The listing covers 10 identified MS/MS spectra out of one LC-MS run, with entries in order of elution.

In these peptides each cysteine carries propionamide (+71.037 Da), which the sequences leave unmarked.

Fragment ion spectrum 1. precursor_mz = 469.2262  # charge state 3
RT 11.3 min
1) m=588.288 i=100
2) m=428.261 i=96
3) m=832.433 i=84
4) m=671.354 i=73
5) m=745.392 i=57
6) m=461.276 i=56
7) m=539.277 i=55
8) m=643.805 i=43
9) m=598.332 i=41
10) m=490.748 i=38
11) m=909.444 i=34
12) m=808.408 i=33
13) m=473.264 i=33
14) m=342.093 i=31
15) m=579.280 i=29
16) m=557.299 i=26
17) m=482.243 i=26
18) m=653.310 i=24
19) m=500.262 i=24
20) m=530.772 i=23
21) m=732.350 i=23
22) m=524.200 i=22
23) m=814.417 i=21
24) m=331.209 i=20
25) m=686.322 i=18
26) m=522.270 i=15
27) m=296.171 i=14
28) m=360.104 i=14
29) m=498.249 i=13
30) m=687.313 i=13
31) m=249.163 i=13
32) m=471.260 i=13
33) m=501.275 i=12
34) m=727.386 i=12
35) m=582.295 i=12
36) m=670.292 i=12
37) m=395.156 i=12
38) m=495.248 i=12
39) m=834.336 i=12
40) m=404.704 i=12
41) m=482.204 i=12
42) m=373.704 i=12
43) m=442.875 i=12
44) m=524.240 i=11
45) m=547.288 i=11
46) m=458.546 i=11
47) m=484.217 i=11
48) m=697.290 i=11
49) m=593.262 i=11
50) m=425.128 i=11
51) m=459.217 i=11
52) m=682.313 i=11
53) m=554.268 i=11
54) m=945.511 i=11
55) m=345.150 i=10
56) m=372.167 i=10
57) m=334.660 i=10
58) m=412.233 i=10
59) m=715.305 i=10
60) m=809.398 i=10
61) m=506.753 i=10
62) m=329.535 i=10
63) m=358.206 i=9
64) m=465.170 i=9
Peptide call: TEDDLSFHKGEK
Confidence: confident, 99%
Annotation:
461.276 y4
598.332 y5 +H
745.392 y6 +F
832.433 y7 +S
945.511 y8 +L
473.264 y8²⁺
530.772 y9²⁺ +D
588.288 y10²⁺ +D
727.386 y6-H2O
814.417 y7-H2O
522.270 y9-NH3²⁺
579.280 y10-H2O²⁺
643.805 y11-H2O²⁺
342.093 int. EDD-H2O
360.104 int. EDD
372.167 int. SFH
500.262 int. SFHK

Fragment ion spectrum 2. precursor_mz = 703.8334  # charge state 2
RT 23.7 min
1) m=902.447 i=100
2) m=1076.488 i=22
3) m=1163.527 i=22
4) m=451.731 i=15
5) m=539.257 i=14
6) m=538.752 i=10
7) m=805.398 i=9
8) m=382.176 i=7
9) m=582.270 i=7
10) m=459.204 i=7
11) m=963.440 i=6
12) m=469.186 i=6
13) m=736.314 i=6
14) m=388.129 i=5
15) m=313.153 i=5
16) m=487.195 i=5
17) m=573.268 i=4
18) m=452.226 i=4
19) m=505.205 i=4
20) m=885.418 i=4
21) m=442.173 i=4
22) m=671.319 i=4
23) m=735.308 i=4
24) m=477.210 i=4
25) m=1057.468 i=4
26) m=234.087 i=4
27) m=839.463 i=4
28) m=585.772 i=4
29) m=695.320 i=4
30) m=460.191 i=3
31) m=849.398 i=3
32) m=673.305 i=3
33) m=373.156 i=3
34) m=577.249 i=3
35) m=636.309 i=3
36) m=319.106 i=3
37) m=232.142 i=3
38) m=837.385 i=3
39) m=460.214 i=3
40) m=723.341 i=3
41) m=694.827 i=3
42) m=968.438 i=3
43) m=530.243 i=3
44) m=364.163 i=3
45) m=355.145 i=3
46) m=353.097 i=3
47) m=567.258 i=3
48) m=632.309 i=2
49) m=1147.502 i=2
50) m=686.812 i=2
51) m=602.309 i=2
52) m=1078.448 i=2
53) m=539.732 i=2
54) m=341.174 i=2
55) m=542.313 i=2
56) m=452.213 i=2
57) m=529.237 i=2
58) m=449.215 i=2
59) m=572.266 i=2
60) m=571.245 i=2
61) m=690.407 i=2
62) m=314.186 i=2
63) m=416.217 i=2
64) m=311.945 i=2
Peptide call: GSVSCPTCQAVGR
Confidence: probable, 90%
Annotation:
232.142 y2 +GR
805.398 y7
902.447 y8 +P
451.731 y8²⁺
1076.488 y9 +C
538.752 y9²⁺
1163.527 y10 +S
582.270 y10²⁺
505.205 b5
314.186 y3-NH3
885.418 y8-NH3
530.243 y9-NH3²⁺
573.268 y10-H2O²⁺
313.153 b4-H2O
487.195 b5-H2O
477.210 a5
694.827 precursor-H2O²⁺
695.320 precursor-NH3²⁺
355.145 int. CPT-H2O
373.156 int. CPT
671.319 int. PTCQAV

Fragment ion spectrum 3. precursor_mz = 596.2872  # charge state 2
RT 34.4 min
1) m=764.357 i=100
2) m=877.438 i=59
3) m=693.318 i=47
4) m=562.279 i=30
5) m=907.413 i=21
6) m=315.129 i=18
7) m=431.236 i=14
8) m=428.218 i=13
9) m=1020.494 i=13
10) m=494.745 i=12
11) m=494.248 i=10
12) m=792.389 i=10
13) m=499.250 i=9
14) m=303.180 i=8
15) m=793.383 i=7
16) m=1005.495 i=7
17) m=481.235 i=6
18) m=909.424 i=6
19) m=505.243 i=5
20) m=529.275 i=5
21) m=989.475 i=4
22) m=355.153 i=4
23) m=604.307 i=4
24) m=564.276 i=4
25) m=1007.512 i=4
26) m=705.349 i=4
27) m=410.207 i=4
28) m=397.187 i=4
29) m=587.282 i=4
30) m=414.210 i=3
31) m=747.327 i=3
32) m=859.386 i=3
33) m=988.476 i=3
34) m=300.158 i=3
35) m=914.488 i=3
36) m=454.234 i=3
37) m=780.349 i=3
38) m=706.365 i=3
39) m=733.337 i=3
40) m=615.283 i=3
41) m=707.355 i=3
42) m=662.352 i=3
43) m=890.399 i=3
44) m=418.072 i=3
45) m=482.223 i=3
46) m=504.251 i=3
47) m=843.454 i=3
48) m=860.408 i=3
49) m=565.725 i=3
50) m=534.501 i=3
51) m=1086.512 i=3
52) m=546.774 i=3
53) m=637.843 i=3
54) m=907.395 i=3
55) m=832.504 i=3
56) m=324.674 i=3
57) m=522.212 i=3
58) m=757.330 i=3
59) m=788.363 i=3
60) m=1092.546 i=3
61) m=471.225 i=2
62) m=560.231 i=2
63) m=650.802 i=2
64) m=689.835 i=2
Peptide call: DAQIAMMQQR
Confidence: confident, 99%
Annotation:
303.180 y2 +QR
431.236 y3 +Q
562.279 y4 +M
693.318 y5 +M
764.357 y6 +A
877.438 y7 +I
1005.495 y8 +Q
315.129 b3 +DAQ
428.218 b4 +I
499.250 b5 +A
414.210 y3-NH3
747.327 y6-NH3
860.408 y7-NH3
988.476 y8-NH3
494.745 y8-NH3²⁺
410.207 b4-H2O
481.235 b5-H2O
482.223 b5-NH3
587.282 precursor-H2O²⁺
Another precursor seems to contribute: GIIDSTVSDQR, charge 2, m/z 595.81; its peaks: y5 604.307, y6 705.349, y7 792.389, y8 907.413, y9 1020.494

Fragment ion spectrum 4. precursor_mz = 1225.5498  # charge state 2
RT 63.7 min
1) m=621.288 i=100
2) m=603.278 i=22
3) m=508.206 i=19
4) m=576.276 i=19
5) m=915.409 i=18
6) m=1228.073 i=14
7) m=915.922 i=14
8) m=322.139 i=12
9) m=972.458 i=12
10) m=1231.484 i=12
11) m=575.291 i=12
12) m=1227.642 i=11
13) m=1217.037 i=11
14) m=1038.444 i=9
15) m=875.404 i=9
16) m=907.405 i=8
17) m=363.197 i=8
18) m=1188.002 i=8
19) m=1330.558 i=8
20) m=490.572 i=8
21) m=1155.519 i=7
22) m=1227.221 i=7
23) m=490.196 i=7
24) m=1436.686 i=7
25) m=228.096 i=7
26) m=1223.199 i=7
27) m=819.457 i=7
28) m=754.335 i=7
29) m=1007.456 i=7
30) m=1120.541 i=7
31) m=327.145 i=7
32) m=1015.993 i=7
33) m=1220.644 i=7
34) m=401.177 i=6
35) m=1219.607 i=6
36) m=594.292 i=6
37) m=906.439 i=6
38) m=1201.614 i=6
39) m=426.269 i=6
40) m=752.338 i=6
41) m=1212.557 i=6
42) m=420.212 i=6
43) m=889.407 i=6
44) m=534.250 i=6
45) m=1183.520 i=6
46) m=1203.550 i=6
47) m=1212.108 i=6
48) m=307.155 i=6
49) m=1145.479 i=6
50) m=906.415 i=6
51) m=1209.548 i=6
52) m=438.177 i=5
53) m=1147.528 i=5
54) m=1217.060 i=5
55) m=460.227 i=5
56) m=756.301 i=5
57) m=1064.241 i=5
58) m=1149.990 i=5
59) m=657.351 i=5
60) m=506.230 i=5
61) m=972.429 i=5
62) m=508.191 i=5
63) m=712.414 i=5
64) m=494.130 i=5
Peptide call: SAYDALPSTTIVSM[+15.9949]ACCASGSTR
Confidence: probable, 90%
Annotation:
363.197 y3 +STR
420.212 y4 +G
752.338 y7 +CAS
1231.484 y11
1330.558 y12 +V
915.409 y17²⁺
322.139 b3 +SAY
508.206 b5 +DA
621.288 b6 +L
906.415 b9 +PST
1007.456 b10 +T
1120.541 b11 +I
1219.607 b12 +V
490.196 b5-H2O
603.278 b6-H2O
1201.614 b12-H2O
1217.037 precursor-NH3²⁺

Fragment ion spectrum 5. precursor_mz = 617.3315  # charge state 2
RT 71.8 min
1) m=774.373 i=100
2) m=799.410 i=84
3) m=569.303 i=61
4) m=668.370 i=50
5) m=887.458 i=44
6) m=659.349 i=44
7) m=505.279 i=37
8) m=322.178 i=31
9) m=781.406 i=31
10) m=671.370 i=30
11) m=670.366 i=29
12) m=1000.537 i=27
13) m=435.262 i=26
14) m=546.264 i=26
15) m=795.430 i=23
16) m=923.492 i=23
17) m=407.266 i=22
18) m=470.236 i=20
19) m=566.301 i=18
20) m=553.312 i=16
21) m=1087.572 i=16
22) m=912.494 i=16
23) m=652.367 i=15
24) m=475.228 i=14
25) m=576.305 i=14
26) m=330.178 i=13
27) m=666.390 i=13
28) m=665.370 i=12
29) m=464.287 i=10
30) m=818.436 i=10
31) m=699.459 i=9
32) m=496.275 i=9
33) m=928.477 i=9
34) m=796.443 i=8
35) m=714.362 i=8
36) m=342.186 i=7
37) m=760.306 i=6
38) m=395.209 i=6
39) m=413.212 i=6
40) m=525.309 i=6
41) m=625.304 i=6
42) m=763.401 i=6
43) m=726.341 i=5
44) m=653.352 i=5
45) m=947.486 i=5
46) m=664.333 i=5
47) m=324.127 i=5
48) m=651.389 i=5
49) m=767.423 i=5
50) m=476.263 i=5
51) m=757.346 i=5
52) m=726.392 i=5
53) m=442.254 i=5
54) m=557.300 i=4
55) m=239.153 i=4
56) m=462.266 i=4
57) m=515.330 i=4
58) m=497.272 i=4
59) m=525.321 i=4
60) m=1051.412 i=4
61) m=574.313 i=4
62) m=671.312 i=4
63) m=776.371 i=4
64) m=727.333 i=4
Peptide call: [-17.0265]-QLPIMVVGEHK
Confidence: probable, 90%
Annotation:
413.212 y3 +EHK
470.236 y4 +G
569.303 y5 +V
668.370 y6 +V
799.410 y7 +M
912.494 y8 +I
505.279 y9²⁺ +P
322.178 b3 +[-17.0265]-QLP
435.262 b4 +I
566.301 b5 +M
665.370 b6 +V
1087.572 b10
395.209 y3-H2O
781.406 y7-H2O
496.275 y9-H2O²⁺
553.312 y10-NH3²⁺
407.266 a4
342.186 int. PIM
Another precursor seems to contribute: FSLIDLAGNER, charge 2, m/z 617.83; its peaks: y4 475.228, y5 546.264, b5 576.305, y6 659.349, y7 774.373, y8 887.458, y9 1000.537

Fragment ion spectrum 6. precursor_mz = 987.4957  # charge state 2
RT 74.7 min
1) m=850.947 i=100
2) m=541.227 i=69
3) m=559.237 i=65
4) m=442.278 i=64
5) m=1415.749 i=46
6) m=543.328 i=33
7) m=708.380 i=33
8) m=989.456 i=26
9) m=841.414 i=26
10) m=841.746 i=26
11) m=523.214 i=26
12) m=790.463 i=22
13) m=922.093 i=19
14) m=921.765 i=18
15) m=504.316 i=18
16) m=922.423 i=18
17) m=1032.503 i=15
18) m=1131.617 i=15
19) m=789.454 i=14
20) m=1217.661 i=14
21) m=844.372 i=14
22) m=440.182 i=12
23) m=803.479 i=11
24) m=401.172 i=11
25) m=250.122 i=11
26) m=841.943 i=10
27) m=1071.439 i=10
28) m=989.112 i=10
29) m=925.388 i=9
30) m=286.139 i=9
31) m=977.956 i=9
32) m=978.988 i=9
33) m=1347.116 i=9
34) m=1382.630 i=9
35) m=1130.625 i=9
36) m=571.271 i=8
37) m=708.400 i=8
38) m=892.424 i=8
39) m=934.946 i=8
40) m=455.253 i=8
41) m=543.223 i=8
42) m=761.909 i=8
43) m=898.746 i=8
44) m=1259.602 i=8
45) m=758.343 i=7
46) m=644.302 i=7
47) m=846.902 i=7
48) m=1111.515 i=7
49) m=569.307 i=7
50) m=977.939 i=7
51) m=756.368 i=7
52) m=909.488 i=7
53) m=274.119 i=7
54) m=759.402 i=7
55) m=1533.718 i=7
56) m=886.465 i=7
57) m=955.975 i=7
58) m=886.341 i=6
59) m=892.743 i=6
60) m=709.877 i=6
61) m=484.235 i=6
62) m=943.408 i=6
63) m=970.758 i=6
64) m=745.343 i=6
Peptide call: DSAPSTPTSPTEFLTPGLR
Confidence: probable, 90%
Annotation:
442.278 y4
543.328 y5 +T
803.479 y7 +FL
1130.625 y10 +PTE
1217.661 y11 +S
1415.749 y13 +PT
708.380 y13²⁺
850.947 y16²⁺ +PST
886.465 y17²⁺ +A
559.237 b6
844.372 b9 +PTS
841.943 y16-H2O²⁺
440.182 b5-H2O
541.227 b6-H2O
978.988 precursor-NH3²⁺
286.139 int. PST
571.271 int. PSTPTS

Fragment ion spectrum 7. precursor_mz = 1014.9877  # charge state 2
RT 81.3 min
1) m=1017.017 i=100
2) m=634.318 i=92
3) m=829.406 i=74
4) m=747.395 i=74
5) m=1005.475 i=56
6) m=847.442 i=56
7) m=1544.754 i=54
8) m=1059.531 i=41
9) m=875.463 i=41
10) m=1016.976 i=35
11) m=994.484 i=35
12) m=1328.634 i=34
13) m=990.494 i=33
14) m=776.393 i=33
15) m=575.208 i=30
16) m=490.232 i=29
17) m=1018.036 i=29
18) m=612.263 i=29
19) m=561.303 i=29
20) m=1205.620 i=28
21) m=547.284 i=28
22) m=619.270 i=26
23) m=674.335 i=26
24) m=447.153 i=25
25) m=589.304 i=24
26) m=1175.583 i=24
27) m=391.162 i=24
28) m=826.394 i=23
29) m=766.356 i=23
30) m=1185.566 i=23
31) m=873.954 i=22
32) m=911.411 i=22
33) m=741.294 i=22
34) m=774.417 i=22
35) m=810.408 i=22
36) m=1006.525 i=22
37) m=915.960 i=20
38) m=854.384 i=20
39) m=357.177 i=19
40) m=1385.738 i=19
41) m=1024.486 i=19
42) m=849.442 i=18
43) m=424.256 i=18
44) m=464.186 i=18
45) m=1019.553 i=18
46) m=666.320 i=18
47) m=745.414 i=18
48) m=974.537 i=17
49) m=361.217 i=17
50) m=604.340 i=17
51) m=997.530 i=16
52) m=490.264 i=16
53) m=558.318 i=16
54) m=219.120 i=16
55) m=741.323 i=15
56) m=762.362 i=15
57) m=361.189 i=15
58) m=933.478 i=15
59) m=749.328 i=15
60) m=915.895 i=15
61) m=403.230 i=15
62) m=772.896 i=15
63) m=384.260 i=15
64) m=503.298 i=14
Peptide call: [-17.0265]-QGDKEAELGLPFSPLCDR
Confidence: probable, 90%
Annotation:
464.186 y3 +CDR
674.335 y5 +PL
1005.475 y8 +PFS
1175.583 y10 +GL
612.263 b6
741.294 b7 +E
854.384 b8 +L
911.411 b9 +G
1024.486 b10 +L
826.394 a8

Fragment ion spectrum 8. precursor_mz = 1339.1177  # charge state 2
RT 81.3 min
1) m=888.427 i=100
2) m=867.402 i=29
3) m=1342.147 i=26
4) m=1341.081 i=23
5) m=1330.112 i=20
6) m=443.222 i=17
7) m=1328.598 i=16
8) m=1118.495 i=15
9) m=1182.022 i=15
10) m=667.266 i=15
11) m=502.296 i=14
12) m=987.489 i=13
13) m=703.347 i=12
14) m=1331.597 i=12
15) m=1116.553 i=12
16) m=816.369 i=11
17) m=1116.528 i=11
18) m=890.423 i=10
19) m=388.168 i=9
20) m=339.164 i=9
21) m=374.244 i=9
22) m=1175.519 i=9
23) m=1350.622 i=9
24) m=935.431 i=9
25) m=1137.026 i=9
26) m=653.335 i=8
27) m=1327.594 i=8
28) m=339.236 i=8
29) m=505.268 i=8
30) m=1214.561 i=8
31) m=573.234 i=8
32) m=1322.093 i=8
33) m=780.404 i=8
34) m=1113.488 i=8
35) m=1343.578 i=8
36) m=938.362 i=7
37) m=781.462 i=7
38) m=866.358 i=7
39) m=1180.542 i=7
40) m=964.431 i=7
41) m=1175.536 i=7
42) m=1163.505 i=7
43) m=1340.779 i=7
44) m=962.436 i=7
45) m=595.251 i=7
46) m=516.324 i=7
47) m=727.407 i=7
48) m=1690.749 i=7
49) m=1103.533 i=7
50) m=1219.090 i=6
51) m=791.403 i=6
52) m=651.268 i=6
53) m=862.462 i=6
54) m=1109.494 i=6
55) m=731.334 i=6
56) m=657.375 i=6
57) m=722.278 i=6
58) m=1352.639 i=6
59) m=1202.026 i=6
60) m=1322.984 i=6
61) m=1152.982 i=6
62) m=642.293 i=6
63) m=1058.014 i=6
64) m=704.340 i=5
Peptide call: NTLNPYYNEAFSFEVPCDQVQK
Confidence: probable, 90%
Annotation:
374.244 y3 +VQK
502.296 y4 +Q
888.427 y7 +PCD
987.489 y8 +V
1116.528 y9 +E
1350.622 y11 +SF
443.222 b4
703.347 b6 +PY
1109.494 b9 +YNE
1180.542 b10 +A
1327.594 b11 +F
1690.749 b14 +SFE
962.436 b8-H2O
1163.505 b10-NH3
1330.112 precursor-H2O²⁺

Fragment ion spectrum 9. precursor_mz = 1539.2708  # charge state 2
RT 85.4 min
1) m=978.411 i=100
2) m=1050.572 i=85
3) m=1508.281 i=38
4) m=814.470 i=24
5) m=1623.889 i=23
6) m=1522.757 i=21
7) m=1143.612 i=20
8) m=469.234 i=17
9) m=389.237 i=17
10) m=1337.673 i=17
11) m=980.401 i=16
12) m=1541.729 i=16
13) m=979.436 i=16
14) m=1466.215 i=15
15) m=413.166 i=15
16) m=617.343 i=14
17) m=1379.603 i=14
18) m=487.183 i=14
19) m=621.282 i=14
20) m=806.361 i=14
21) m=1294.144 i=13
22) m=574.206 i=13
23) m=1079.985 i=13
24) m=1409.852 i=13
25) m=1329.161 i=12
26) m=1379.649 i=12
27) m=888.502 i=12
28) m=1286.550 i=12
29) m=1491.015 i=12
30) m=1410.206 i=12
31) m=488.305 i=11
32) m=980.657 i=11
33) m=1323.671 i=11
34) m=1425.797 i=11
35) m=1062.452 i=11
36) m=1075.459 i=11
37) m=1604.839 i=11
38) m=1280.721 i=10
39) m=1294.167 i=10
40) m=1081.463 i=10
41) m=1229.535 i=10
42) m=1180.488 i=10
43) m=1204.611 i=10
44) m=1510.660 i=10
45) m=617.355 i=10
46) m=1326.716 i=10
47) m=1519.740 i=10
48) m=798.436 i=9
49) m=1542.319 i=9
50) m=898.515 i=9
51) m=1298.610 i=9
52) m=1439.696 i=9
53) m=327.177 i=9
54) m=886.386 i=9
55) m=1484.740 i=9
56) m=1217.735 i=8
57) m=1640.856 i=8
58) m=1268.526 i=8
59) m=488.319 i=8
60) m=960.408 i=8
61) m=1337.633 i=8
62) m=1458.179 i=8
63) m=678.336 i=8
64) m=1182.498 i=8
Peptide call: FSAVSEGQGDPPGGLAPTVLAPMPLAEVELK
Confidence: probable, 90%
Annotation:
389.237 y3 +ELK
488.305 y4 +V
617.343 y5 +E
898.515 y8 +PLA
1050.572 y21²⁺
621.282 b6
806.361 b8 +GQ
978.411 b10 +GD
1075.459 b11 +P
1229.535 b13 +PG
1286.550 b14 +G
960.408 b10-H2O

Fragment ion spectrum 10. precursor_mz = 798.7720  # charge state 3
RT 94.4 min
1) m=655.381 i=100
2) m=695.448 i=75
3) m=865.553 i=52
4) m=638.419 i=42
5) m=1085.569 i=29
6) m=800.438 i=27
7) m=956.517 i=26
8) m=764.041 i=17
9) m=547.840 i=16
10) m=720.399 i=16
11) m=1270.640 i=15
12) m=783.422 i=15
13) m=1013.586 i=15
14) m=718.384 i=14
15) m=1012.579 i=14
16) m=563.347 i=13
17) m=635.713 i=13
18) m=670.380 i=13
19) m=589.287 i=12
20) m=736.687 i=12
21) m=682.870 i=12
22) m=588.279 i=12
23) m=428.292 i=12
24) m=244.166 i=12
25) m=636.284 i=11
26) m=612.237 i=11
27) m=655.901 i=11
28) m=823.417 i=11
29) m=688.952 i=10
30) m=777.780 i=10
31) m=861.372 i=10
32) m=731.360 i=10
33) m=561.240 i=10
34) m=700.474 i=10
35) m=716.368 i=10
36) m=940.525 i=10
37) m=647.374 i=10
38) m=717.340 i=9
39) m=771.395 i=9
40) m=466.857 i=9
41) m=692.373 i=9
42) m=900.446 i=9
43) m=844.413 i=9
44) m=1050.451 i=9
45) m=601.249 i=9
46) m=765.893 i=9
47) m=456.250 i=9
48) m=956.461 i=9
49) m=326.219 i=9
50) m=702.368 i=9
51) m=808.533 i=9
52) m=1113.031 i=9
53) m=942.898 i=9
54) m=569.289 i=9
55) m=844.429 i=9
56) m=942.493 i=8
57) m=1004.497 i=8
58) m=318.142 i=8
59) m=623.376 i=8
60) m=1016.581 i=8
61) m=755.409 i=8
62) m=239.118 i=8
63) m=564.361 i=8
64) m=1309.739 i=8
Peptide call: IVSWSQVGVEPSIM[+15.9949]GIGPIPAIK
Confidence: probable, 90%
Annotation:
428.292 y4
638.419 y6 +PI
695.448 y7 +G
808.533 y8 +I
865.553 y9 +G
1012.579 y10 +M[+15.9949]
563.347 y11²⁺ +I
1309.739 y13 +PS
655.381 y13²⁺
800.438 b7
956.517 b9 +GV
1085.569 b10 +E
1013.586 y10 13C

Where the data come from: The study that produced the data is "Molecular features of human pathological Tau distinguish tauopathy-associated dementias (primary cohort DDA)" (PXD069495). The biological material was derived from Homo sapiens. Recorded for this sample: material: cerebral cortex; clinical group: chronic traumatic encephalopathy; extract: sarkosyl-insoluble fraction. Protein cleavage by trypsin. Instrument for these spectra: timsTOF Pro.